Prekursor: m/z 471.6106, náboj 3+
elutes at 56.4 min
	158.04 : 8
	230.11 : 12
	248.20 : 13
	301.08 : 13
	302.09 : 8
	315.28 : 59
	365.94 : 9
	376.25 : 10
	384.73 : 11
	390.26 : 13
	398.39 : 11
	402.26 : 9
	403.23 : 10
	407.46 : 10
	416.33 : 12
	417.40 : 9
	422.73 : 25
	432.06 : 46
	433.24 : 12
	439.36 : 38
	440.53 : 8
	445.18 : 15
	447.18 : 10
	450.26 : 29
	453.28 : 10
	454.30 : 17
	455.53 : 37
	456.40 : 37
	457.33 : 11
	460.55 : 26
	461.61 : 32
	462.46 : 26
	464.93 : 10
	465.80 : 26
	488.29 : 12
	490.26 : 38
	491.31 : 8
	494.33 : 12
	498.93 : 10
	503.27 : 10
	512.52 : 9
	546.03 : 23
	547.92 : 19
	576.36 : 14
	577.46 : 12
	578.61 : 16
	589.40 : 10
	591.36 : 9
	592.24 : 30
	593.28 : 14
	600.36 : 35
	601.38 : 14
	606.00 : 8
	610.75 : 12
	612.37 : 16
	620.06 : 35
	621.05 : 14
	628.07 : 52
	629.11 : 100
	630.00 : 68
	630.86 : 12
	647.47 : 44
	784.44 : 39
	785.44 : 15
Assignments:
| m/z | ion |
|---|---|
| 390.26 | y(4) |
| 503.27 | y(5) |
| 600.36 | y(6) |
| 784.44 | y(8) |
| 416.33 | b(2) |
| 315.28 | b(4)(2+) |
| 407.46 | b(6)(2+) |
| 512.52 | b(8)(2+) |
| 547.92 | b(9)(2+) |
| 591.36 | b(10)(2+) |
| 620.06 | b(11)(2+) |
| 612.37 | b(4)-NH3 |
| 301.08 | y(6)(2+) or y(3)-H2O |
| 465.80 | precursor-H2O(3+) |
| 601.38 | y(6) iso1 |
| 785.44 | y(8) iso1 |
Interpretation: [TMT6plex]-SVGRPSPLASGR - 99%
Chemical formula: C57[13C]4H106N19[15N]O18
Theoretical neutral mass: 1411.8099 Da
Mass error: +0.1 ppm
Explained intensity: 25%
Bonds covered: 8 of 11
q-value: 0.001
Protein match: USP6 N-terminal-like protein (USP6NL, Q92738)
Taxon: Homo sapiens
Neutral mass: 1411.810 Da
Order not shown by the fragments: S1-V2, G3-R4, P5-S6

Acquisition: Sample from Homo sapiens. The peptides result from digestion with trypsin. The measurements used Orbitrap Fusion as the mass spectrometer and CID for fragmentation. Fragment m/z values are accurate only to about 0.5.